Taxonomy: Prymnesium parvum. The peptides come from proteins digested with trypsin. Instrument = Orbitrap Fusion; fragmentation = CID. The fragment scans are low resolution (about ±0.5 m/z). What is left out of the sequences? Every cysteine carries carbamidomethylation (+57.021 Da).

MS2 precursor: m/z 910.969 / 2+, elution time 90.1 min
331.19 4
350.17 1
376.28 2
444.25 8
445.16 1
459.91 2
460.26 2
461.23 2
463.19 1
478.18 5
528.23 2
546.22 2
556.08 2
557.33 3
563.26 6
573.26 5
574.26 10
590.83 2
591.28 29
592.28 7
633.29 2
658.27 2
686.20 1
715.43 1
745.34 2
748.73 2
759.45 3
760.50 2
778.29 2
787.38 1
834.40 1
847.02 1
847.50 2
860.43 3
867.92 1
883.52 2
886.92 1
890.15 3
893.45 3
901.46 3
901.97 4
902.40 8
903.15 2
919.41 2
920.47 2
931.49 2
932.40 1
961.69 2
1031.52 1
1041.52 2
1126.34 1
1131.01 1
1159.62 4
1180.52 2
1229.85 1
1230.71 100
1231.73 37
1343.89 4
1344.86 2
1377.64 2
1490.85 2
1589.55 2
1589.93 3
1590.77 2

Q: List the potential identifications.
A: FDSQIPSDATTTILVGR 99%

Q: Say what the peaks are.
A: y3 (331.19); y4 (444.25); y5 (557.33); y7 (759.45); y8 (860.43); y12 (1230.71); b4 (478.18); b5 (591.28); b13 (1377.64); b15 (1589.93); b4-H2O (460.26); b5-H2O (573.26); b5-NH3 (574.26); a5 (563.26); precursor-H2O²⁺ (901.97); y4+i (445.16); b5+i (592.28); y12+i (1231.73); b15+i (1590.77)

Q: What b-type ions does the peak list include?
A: b4, b5, b13 and b15.

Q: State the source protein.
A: Cytosol aminopeptidase domain-containing protein (AB1Y20_005256, A0AB34J5C9), residues 63 to 79.

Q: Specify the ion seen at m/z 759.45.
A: The m/z 759.45 peak is y7, meaning the last 7 residues (TTILVGR), charge 1+.

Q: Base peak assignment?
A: Peak at m/z 1230.71, assigned y12: the last 12 residues (PSDATTTILVGR), charge 1+.